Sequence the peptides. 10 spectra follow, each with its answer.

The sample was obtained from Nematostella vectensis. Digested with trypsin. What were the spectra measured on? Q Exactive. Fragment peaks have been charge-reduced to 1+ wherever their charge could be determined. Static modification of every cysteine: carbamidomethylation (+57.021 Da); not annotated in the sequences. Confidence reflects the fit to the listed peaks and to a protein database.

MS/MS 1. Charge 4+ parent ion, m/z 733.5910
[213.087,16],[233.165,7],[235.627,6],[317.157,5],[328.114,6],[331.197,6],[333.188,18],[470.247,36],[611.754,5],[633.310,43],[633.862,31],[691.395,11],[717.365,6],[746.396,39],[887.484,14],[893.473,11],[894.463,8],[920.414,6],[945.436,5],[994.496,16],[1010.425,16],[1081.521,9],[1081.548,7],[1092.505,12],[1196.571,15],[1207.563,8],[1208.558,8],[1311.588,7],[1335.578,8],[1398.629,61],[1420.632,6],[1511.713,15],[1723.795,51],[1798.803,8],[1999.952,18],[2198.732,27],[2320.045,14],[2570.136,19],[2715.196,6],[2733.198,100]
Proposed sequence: VVYSYHDTKDPDISDDSTFLYHSAR
How sure: confident, 99%
Fragment ions: 2733.198 -> y23, 1398.629 -> y12, 1723.795 -> y15, 633.310 -> y5, 746.396 -> y6, 470.247 -> y4, 2570.136 -> y22, 333.188 -> y3, 213.087 -> internal-DP, 1511.713 -> y13, 1196.571 -> y10, 2320.045 -> y20, 1208.558 -> b10, 1311.588 -> y11, 1081.548 -> y9, 235.627 -> y4^2, 2715.196 -> y23-H2O, 1420.632 -> b12, 328.114 -> internal-DPD, 317.157 -> y5^2

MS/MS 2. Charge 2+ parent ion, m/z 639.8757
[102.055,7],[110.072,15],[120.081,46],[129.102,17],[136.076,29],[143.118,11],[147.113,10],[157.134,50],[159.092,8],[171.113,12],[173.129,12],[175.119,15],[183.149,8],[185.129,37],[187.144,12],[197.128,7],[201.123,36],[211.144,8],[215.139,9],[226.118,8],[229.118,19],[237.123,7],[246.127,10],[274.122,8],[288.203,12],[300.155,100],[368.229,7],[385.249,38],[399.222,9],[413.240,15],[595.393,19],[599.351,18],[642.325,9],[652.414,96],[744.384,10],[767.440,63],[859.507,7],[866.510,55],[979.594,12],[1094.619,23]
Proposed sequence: ALDIVDGPLPLR
How sure: confident, 99%
Fragment ions: 300.155 -> b3, 652.414 -> y6, 767.440 -> y7, 866.510 -> y8, 157.134 -> a2, 185.129 -> b2, 201.123 -> internal-LD-CO, 1094.619 -> y10, 229.118 -> internal-LD, 595.393 -> y5, 175.119 -> y1, 413.240 -> b4, 288.203 -> y2, 979.594 -> y9, 211.144 -> internal-PL, 183.149 -> internal-PL-CO, 368.229 -> y3-NH3

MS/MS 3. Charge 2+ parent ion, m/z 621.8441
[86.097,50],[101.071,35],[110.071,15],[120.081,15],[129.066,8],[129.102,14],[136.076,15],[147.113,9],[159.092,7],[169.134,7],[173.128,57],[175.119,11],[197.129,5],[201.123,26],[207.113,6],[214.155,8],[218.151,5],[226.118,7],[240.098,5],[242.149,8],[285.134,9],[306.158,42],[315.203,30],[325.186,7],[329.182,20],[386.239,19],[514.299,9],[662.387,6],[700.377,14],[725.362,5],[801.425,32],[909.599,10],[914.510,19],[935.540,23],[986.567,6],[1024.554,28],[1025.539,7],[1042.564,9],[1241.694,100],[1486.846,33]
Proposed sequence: SIQLTWQAPAK
How sure: confident, 99%
Fragment ions: 173.128 -> a2, 86.097 -> imm L/I, 101.071 -> imm Q, 801.425 -> y7, 315.203 -> y3, 1024.554 -> y9-H2O, 201.123 -> b2, 329.182 -> b3, 914.510 -> y8, 386.239 -> y4, 700.377 -> y6, 129.102 -> y1-H2O, 1042.564 -> y9, 514.299 -> y5, 147.113 -> y1, 214.155 -> internal-IQ-CO, 242.149 -> internal-IQ, 159.092 -> imm W, 1025.539 -> b9, 218.151 -> y2

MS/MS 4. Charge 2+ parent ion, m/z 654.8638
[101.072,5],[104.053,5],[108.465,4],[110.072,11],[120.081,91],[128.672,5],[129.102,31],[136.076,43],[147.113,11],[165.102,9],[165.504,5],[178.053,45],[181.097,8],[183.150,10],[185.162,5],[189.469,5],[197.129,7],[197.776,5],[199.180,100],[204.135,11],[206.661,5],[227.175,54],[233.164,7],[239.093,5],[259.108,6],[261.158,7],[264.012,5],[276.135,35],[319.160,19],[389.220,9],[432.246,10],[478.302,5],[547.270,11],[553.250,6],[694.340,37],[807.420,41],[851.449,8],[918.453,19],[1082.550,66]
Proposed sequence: LIFQLFDLDGK
How sure: confident, 99%
Fragment ions: 199.180 -> a2, 120.081 -> imm F, 1082.550 -> y9, 227.175 -> b2, 807.420 -> y7, 694.340 -> y6, 276.135 -> internal-FQ, 129.102 -> y1-H2O, 319.160 -> y3, 918.453 -> y8-NH3, 147.113 -> y1, 547.270 -> y5, 204.135 -> y2, 432.246 -> y4, 389.220 -> internal-IFQ, 233.164 -> internal-IF-CO, 261.158 -> internal-IF, 101.072 -> imm Q

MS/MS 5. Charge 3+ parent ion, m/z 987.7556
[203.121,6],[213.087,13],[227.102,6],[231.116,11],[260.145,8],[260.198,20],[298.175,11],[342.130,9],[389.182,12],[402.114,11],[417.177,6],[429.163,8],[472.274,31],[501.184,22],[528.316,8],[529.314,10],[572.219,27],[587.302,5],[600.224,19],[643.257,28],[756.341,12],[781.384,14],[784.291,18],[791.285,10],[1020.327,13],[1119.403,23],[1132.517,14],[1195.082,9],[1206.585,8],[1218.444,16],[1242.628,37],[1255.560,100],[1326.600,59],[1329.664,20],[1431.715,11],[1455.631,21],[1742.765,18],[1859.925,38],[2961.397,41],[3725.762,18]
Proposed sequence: [Gln->pyro-Glu]-QTESNGPEYMVTWEAPDFDGHDPDLK
How sure: fairly confident, 90%
Fragment ions: 1255.560 -> y11, 1326.600 -> y12, 472.274 -> y4, 1455.631 -> y13, 260.198 -> y2, 600.224 -> b6, 1742.765 -> y15, 781.384 -> y7, 213.087 -> b2, 231.116 -> internal-MV, 342.130 -> b3, 429.163 -> b4, 203.121 -> internal-MV-CO, 227.102 -> internal-PE, 417.177 -> internal-TWE, 587.302 -> y5

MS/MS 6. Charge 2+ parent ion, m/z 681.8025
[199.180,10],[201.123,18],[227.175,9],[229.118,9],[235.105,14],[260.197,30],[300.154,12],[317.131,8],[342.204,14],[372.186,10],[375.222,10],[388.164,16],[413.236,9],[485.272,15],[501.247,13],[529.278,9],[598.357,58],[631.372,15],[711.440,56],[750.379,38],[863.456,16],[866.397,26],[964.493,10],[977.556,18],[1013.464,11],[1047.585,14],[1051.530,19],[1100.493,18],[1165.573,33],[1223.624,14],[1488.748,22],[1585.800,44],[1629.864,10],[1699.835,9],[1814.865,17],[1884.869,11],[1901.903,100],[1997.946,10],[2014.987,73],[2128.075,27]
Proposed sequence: DFSFGEYQVDR
How sure: fairly confident, 90%
Fragment ions: 866.397 -> y7, 1100.493 -> y9, 235.105 -> a2, 1013.464 -> y8, 372.186 -> y3-NH3

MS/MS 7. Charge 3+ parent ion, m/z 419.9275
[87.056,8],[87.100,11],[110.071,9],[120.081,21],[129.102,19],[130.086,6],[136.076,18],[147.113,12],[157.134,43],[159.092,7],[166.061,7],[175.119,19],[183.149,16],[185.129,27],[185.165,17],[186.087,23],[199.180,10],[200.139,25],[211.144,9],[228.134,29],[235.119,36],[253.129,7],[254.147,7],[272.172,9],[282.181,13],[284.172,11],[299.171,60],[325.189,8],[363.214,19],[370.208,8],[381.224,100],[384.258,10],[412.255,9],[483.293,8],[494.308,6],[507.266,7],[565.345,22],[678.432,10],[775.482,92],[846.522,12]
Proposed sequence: LANLAPLAIPHK
How sure: confident, 99%
Fragment ions: 381.224 -> y3, 775.482 -> y7, 299.171 -> b3, 157.134 -> a2, 235.119 -> internal-PH, 228.134 -> internal-NL, 185.129 -> b2, 200.139 -> internal-NL-CO, 186.087 -> internal-AN, 565.345 -> y5, 363.214 -> y3-H2O, 129.102 -> y1-H2O, 183.149 -> internal-PL-CO, 282.181 -> internal-LAP, 147.113 -> y1, 846.522 -> y8, 284.172 -> y2, 678.432 -> y6, 384.258 -> a4, 110.071 -> imm H, 412.255 -> b4, 211.144 -> internal-PL, 483.293 -> b5, 87.056 -> imm N, 370.208 -> internal-ANLA, 130.086 -> y1-NH3, 494.308 -> y4

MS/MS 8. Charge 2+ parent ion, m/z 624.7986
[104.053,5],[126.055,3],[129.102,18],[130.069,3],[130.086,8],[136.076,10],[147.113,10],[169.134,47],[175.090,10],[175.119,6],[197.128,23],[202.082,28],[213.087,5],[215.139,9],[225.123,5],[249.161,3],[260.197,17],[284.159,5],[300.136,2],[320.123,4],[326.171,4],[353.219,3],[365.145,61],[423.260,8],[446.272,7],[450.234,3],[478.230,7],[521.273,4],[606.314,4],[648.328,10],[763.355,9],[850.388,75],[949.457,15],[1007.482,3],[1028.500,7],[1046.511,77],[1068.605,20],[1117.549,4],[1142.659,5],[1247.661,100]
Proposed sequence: MAPVSDSDSALR
How sure: confident, 99%
Fragment ions: 1046.511 -> y10, 850.388 -> y8, 949.457 -> y9, 175.090 -> a2, 648.328 -> y6, 763.355 -> y7, 1028.500 -> y10-H2O, 446.272 -> y4, 175.119 -> y1, 284.159 -> internal-PVS, 104.053 -> imm M, 1117.549 -> y11, 300.136 -> b3

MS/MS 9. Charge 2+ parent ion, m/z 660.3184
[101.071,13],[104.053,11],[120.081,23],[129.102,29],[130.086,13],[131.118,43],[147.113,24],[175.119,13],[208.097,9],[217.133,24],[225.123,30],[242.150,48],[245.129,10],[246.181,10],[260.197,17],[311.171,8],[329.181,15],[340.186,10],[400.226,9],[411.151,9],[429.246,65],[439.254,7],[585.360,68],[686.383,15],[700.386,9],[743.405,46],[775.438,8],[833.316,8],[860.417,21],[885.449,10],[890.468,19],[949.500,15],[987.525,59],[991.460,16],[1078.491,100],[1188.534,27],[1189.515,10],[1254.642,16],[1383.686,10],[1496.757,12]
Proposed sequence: IQSMCDPELVK
How sure: confident, 99%
Fragment ions: 1078.491 -> y9, 585.360 -> y5, 242.150 -> b2, 225.123 -> b2-NH3, 129.102 -> y1-H2O, 1188.534 -> y10-H2O, 147.113 -> y1, 860.417 -> y7, 991.460 -> y8, 329.181 -> b3, 130.086 -> y1-NH3, 101.071 -> imm Q, 104.053 -> imm M, 340.186 -> internal-PEL, 1189.515 -> y10-NH3, 246.181 -> y2, 700.386 -> y6, 311.171 -> b3-H2O, 439.254 -> internal-PELV

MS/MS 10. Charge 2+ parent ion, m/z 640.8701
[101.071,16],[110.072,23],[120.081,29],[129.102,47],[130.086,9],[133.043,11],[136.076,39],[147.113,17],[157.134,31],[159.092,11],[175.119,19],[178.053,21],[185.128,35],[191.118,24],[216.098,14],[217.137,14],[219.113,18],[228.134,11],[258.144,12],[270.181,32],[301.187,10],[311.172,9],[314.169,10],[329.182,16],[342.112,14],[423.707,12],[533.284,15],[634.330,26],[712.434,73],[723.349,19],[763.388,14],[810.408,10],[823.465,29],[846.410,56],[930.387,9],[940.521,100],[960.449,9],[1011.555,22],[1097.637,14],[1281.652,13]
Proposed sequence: GVIAPAQDQIIR
How sure: fairly confident, 90%
Fragment ions: 940.521 -> y8, 129.102 -> a2, 270.181 -> b3, 1011.555 -> y9, 175.119 -> y1, 101.071 -> imm Q